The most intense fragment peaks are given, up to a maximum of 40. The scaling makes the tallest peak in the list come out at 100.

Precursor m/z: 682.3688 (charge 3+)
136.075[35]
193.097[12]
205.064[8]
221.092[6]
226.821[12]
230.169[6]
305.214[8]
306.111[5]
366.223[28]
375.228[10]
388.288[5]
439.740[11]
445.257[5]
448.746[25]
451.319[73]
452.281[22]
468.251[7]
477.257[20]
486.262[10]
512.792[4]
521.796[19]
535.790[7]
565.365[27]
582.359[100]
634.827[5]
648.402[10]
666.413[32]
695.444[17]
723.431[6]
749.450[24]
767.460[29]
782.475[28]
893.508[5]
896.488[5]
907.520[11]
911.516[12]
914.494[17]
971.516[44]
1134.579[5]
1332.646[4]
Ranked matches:
1. [TMTpro]-FLTTM[Oxidation]GYESLMK[TMTpro] [99%]
Elemental formula: C80[13C]14H151N15[15N]4O26S2; Calculated mass: 2044.0870 Da; Error: -1.2 ppm; Bond coverage: 11 of 11; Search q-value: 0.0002; From protein: Porin (Bd0425, Q6MQN6); Taxon: Bdellovibrio bacteriovorus
Peak labels: 451.319: y1; 582.359: y2; 695.444: y3; 782.475: y4; 911.516: y5; 452.281: b1; 565.365: b2; 666.413: b3; 767.460: b4; 914.494: b5; 971.516: b6; 1134.579: b7; 893.508: y5-H2O; 648.402: b3-H2O; 749.450: b4-H2O; 896.488: b5-H2O; 907.520: b6-CH4SO; 1332.646: b9-H2O; 193.097: internal GY-CO; 205.064: internal M[Oxidation]G; 221.092: internal GY; 306.111: internal TM[Oxidation]G; 136.075: imm. Y; 305.214: tag ion

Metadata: Sample origin: Bdellovibrio bacteriovorus HD100. Recorded for this sample: strain: HD100 and K-12 MG1655; material: cell pellet; genotype: wild type; medium: Ca/HEPES buffer. The digesting enzyme was trypsin. Instrument used: Orbitrap Fusion Lumos.